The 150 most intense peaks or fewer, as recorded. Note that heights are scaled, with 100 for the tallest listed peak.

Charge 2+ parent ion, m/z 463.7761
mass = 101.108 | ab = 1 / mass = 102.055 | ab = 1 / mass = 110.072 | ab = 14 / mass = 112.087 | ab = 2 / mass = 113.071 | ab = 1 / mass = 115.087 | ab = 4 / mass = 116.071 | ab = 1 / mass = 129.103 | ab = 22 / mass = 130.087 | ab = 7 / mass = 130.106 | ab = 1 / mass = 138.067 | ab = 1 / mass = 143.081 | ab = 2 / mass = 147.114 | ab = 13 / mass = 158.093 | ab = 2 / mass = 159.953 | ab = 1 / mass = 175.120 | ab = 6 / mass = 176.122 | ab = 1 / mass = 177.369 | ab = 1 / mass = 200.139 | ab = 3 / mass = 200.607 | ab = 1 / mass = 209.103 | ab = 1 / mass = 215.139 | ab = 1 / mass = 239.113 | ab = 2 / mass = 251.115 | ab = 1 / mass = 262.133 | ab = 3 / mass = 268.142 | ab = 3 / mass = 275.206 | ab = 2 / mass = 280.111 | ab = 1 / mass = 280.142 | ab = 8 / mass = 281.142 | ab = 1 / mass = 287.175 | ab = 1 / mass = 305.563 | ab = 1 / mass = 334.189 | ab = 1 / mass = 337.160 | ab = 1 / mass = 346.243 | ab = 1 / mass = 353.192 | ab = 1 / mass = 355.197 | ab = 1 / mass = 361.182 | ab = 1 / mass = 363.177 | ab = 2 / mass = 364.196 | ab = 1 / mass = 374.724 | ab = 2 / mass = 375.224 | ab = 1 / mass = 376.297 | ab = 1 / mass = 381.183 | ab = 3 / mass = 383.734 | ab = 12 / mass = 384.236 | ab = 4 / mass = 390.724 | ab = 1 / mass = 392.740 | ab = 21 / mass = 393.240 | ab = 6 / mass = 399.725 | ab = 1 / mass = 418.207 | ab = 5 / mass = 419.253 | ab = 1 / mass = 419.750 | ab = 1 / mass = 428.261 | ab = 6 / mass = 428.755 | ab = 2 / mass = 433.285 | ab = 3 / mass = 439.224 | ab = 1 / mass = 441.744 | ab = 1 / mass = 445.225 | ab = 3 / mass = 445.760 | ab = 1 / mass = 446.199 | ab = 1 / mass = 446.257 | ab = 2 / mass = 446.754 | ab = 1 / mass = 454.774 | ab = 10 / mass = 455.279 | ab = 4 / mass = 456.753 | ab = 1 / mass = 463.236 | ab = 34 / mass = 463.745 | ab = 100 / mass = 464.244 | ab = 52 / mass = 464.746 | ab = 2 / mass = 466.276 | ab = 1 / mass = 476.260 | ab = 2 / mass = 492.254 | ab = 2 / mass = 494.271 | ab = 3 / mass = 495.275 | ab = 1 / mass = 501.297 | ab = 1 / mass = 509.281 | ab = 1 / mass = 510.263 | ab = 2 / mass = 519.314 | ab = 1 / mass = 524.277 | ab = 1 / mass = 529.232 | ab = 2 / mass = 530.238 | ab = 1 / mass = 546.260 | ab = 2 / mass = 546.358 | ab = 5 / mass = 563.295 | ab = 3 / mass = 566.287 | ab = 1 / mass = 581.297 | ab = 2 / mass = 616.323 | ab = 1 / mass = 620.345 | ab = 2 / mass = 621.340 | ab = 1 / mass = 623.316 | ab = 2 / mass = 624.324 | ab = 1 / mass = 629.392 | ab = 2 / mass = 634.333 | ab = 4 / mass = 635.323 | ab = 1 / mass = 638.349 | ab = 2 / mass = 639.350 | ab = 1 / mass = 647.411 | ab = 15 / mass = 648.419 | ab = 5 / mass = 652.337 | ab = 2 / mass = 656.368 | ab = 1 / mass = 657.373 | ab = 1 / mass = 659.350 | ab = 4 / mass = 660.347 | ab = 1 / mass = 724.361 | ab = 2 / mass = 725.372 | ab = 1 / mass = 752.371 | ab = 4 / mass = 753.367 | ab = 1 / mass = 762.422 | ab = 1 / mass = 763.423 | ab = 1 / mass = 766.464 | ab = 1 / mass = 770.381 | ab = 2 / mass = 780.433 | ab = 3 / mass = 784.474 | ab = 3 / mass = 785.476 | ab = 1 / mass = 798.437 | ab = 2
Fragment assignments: y(1) +K = 147.114 | y(2) +K = 275.206 | y(3) +A = 346.243 | y(4) +S = 433.285 | y(5) +L = 546.358 | y(6) +T = 647.411 | y(7) +H = 784.474 | y(7)++ = 392.740 | y(8)++ +A = 428.261 | b(2) +AA = 143.081 | b(3) +H = 280.142 | b(4) +T = 381.183 | b(5) +L = 494.271 | b(6) +S = 581.297 | b(7) +A = 652.337 | b(8) +K = 780.433 | b(8)++ = 390.724 | y(1)-H2O = 129.103 | y(1)-NH3 = 130.087 | y(6)-H2O = 629.392 | y(7)-H2O = 766.464 | y(7)-H2O++ = 383.734 | y(8)-H2O++ = 419.253 | y(8)-NH3++ = 419.750 | b(3)-H2O = 262.133 | b(4)-H2O = 363.177 | b(5)-H2O = 476.260 | b(6)-H2O = 563.295 | b(7)-H2O = 634.333 | b(8)-H2O = 762.422 | a(2) = 115.087 | a(4) = 353.192 | a(5) = 466.276 | precursor-H2O++ = 454.774 | internal-AK = 200.139 | internal-AH = 209.103 | internal-TL = 215.139 | internal-HT = 239.113 | imm. K = 101.108 | imm. H = 110.072 | y(1)-H2O isotope = 130.106 | y(7)-H2O++ isotope = 384.236 | y(7)++ isotope = 393.240 | precursor-H2O++ isotope = 455.279 | b(5) isotope = 495.275 | y(6) isotope = 648.419 | b(8)-H2O isotope = 763.423 | y(7) isotope = 785.476
Best hit: AAHTLSAKK (prob. 0.99)
Molecular formula: C40H71N13O12 | Precursor error: +3.4 ppm | Bonds covered: 8 of 8 | Protein match: Ferritin-related protein (DEACI_2869, A0A8S0XC94) | Position in protein: 18-26 | Taxon: Acididesulfobacillus acetoxydans | Cleavage: one end was not made by the enzyme | Order not fixed by the main ion series: none

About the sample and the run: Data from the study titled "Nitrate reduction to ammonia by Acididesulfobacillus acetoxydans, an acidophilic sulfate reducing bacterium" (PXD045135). The sample material stems from Acididesulfobacillus acetoxydans. The sample: strain: DSM 29876; material: cells; medium: anoxic basal medium with glycerol and yeast extract; time: mid-exponential phase; treatment: nitrate as electron acceptor (20 mM nitrate). The sample was digested using trypsin. Tandem mass spectra were obtained on Orbitrap Exploris 480 by means of HCD fragmentation.